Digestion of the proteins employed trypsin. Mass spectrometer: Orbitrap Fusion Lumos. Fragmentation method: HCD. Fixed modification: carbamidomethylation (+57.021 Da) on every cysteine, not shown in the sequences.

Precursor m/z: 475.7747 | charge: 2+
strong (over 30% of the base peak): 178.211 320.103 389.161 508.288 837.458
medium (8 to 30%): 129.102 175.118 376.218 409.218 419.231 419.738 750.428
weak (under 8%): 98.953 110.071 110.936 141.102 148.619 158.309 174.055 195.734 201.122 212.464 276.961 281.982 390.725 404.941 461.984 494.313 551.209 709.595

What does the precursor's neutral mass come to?
949.535 Da, found by subtracting 1.00728 from the m/z and multiplying the difference by 2.

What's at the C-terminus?
Arginine, written R.

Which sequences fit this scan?
- LSK(gg)VSFR (confident)

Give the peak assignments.
175.118 y1; 201.122 b2; 409.218 y3; 419.231 y6 2+; 508.288 y4; 750.428 y5; 837.458 y6

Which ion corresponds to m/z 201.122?
What appears at m/z 201.122 is b2, namely the first 2 residues (LS), charge 1+.

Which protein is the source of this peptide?
Epiplakin (EPPK1, P58107), residues 2705 to 2711.